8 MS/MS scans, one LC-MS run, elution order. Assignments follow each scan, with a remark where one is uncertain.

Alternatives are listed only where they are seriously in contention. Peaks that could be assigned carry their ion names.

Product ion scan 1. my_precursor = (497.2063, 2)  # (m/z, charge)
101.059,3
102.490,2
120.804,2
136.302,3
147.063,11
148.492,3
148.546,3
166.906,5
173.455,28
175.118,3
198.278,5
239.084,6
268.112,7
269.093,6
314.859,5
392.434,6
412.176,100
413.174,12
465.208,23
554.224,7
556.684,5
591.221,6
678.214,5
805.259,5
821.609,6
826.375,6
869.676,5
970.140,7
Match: not identified
Measured neutral mass: 992.398 Da

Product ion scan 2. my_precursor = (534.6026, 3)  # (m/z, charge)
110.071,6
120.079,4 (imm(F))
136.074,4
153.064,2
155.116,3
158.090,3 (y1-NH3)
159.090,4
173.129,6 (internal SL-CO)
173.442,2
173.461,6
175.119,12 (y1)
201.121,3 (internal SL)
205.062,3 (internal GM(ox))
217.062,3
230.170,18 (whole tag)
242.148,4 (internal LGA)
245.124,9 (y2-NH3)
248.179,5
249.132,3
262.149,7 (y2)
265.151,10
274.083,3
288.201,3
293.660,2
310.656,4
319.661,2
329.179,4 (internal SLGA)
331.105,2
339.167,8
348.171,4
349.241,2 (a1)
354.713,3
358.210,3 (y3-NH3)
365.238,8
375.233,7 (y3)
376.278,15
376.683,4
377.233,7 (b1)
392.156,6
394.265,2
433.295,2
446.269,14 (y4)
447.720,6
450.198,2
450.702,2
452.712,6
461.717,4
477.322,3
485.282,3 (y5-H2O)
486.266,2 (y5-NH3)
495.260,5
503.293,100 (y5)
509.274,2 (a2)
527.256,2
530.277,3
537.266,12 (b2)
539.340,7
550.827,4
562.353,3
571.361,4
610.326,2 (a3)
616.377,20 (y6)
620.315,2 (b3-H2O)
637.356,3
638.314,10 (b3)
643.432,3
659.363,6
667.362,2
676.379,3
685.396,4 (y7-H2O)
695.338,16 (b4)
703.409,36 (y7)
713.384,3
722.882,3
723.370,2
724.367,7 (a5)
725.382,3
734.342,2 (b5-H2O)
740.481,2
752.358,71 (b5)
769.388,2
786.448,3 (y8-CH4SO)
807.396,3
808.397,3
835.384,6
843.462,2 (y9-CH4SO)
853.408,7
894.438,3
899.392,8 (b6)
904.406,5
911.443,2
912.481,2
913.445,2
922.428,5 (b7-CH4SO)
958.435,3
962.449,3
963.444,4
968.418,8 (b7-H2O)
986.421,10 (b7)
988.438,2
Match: (tmt)-FC(cam)TGGM(ox)SLGAISR
Estimated probability: 0.99
Other candidates: n/a
Precursor mass error: -2.8 ppm
Backbone bonds with an ion: 12 of 12
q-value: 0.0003
Measured neutral mass: 1600.786 Da
Order taken from the database: none

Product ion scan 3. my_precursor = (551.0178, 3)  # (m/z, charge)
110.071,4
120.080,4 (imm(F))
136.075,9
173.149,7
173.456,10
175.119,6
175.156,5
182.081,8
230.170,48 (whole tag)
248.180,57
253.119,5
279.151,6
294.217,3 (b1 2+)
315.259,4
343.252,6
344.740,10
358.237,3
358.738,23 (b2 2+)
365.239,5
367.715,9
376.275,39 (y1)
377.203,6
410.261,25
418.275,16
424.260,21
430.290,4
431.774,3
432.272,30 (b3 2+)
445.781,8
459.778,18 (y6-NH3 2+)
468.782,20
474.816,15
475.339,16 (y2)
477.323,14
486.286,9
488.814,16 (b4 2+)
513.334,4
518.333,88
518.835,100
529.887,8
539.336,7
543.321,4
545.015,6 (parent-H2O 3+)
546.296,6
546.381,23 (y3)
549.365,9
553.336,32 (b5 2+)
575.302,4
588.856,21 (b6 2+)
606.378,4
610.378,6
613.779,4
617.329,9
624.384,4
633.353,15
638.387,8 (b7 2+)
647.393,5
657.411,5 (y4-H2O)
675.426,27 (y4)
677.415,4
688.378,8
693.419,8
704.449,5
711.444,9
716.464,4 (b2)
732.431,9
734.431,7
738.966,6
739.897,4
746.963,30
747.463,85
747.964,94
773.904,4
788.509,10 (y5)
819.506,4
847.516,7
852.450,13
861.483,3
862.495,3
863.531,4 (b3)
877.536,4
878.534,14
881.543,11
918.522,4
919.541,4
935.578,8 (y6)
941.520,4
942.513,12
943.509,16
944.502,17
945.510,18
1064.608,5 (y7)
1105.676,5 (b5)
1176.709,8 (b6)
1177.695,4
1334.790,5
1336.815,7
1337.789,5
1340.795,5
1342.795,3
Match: (tmt)-K(tmt)EFIEAVK(tmt)
Estimated probability: 0.99
Other candidates: n/a
Precursor mass error: -0.5 ppm
Backbone bonds with an ion: 7 of 7
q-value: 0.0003
Measured neutral mass: 1650.032 Da
Order taken from the database: none

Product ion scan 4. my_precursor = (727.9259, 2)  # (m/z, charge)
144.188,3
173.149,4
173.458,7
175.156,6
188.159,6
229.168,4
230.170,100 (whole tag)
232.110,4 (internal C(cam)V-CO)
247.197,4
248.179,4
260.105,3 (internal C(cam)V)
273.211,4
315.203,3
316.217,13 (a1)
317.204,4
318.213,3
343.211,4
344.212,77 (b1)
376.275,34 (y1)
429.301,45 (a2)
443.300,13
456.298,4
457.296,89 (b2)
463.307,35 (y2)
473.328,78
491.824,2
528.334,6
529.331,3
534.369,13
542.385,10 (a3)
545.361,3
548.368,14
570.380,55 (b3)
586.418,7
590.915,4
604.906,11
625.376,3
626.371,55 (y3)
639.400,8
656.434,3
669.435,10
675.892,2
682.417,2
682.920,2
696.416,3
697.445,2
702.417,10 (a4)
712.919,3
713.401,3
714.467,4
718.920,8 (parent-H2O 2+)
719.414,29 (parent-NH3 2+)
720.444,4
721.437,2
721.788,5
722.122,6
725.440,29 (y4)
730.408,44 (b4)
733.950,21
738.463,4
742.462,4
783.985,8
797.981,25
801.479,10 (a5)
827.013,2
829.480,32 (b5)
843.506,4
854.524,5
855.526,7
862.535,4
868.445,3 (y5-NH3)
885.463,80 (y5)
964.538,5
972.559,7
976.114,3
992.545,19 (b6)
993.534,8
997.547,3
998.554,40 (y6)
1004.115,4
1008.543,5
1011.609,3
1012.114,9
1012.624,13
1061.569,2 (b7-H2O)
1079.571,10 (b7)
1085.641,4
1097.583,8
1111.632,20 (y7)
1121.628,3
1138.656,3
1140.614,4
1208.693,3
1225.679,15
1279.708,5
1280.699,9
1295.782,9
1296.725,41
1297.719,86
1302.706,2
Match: (tmt)-NLIC(cam)VYSK(tmt)
Estimated probability: 0.99
Other candidates: n/a
Precursor mass error: +0.3 ppm
Backbone bonds with an ion: 7 of 7
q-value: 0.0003
Measured neutral mass: 1453.837 Da
Order taken from the database: none

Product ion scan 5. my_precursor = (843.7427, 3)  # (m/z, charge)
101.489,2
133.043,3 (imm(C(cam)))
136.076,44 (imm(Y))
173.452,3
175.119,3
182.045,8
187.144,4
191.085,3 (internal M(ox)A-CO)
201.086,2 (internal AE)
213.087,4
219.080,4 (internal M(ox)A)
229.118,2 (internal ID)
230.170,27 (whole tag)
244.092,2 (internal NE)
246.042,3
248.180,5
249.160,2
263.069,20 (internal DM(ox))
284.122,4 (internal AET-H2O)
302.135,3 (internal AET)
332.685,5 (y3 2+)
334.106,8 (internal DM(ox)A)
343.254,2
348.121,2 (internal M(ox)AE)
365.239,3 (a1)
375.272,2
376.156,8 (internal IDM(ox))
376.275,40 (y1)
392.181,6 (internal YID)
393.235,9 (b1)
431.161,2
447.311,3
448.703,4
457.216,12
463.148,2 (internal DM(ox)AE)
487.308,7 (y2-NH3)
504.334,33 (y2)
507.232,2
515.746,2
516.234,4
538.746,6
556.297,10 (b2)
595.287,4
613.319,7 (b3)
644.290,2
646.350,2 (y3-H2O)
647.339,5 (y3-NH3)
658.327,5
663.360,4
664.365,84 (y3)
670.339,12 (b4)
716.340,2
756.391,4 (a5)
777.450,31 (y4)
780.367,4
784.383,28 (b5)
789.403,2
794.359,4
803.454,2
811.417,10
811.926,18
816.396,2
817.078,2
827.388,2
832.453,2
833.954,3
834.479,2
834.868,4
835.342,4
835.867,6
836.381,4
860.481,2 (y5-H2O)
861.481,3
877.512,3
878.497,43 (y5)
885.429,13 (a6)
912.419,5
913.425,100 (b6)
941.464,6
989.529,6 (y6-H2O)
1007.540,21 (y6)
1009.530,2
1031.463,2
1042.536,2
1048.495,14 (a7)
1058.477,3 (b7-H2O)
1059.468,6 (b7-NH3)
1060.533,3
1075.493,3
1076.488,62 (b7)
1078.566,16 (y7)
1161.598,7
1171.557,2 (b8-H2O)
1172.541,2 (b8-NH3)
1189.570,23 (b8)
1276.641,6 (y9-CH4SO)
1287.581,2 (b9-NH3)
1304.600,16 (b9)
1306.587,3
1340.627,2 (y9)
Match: (tmt)-YYGGNEYIDM(ox)AETLC(cam)QK(tmt)
Estimated probability: 0.99
Other candidates: n/a
Precursor mass error: +3.7 ppm
Backbone bonds with an ion: 16 of 16
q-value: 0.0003
Measured neutral mass: 2528.206 Da
Order taken from the database: none

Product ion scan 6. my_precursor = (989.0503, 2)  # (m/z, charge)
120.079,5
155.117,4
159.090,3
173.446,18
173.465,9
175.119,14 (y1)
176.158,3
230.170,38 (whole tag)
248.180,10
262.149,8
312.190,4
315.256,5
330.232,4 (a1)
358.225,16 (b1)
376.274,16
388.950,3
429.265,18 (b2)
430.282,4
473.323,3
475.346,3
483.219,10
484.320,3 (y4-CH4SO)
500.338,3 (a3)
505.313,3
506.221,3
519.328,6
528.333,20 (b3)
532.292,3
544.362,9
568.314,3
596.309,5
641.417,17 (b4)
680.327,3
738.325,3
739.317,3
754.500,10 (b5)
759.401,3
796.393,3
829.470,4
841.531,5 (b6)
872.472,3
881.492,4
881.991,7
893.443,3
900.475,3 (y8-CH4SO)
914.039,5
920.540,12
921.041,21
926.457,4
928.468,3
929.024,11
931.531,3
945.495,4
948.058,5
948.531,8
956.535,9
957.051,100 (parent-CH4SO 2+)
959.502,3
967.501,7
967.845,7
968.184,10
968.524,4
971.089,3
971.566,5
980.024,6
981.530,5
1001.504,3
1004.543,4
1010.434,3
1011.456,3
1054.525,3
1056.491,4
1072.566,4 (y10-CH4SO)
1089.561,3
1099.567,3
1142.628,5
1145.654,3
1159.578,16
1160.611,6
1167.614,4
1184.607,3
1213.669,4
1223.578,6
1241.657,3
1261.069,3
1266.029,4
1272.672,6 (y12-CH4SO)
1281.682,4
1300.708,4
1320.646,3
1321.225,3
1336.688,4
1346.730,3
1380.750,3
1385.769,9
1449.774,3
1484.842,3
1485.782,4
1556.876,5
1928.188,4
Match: (tmt)-QAVLLSATEASEM(ox)ILR
Estimated probability: 0.99
Other candidates: n/a
Precursor mass error: +2.3 ppm
Backbone bonds with an ion: 7 of 15
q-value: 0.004
Measured neutral mass: 1976.086 Da
Order taken from the database: A7-L15

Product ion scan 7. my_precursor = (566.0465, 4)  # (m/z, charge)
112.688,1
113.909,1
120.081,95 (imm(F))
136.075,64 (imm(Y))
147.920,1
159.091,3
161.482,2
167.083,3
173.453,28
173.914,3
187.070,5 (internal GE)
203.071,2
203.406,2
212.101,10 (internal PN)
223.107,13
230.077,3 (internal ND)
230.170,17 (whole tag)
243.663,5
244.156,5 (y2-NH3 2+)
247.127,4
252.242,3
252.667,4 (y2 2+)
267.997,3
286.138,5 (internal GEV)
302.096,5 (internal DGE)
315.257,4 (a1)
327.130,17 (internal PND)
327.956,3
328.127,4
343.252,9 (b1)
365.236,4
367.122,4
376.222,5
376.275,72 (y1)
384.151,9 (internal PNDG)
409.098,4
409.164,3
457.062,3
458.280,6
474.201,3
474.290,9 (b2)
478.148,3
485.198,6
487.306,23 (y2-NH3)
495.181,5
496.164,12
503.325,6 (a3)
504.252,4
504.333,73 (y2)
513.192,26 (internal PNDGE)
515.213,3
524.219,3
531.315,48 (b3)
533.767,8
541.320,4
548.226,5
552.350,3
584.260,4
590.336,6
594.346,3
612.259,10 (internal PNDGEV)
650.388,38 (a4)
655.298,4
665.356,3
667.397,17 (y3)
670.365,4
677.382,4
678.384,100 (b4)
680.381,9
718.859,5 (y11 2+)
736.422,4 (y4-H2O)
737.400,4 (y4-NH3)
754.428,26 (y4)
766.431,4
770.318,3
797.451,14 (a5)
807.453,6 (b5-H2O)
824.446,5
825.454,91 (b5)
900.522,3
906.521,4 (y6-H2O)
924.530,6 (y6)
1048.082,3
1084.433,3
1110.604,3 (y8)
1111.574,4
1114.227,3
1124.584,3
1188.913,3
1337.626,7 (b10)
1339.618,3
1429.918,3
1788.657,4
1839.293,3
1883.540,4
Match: (tmt)-LMGFFPNDGEVASYQK(tmt)
Estimated probability: 0.99
Other candidates: n/a
Precursor mass error: -1.5 ppm
Backbone bonds with an ion: 11 of 15
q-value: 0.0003
Measured neutral mass: 2260.157 Da
Order taken from the database: P6-D8, G9-E10, V11-A12

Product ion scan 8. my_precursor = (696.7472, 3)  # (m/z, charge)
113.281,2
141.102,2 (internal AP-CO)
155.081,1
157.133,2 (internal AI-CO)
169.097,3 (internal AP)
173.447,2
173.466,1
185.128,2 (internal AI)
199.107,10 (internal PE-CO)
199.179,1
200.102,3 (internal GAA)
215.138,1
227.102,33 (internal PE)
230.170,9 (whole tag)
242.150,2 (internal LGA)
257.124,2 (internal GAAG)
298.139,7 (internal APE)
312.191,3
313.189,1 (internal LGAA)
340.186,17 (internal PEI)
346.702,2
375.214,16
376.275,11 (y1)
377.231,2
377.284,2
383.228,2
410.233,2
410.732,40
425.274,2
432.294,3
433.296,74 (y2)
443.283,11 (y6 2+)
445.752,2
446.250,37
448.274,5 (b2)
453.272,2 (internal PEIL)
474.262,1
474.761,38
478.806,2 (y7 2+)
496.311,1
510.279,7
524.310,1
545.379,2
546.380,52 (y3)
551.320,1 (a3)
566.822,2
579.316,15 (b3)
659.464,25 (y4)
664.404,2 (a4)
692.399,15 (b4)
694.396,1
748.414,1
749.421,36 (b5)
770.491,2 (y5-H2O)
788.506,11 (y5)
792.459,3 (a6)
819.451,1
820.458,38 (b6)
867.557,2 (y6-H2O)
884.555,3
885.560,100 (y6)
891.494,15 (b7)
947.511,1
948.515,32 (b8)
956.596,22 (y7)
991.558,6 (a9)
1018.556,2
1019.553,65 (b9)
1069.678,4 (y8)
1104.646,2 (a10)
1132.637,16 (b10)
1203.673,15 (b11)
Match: (tmt)-FAMLGAAGAIAPEILGK(tmt)
Estimated probability: 0.99
Other candidates: n/a
Precursor mass error: -1.0 ppm
Backbone bonds with an ion: 15 of 16
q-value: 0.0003
Measured neutral mass: 2087.220 Da
Order taken from the database: F1-A2

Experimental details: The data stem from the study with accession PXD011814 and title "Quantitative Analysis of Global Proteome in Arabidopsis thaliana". Sampled organism(s): Arabidopsis thaliana. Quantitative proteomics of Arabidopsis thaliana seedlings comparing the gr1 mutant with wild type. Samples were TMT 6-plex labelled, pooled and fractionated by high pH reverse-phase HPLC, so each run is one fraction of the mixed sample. Experimental condition: material: seedling. Proteolysis was carried out with trypsin. Run on Q Exactive, fragmented with HCD.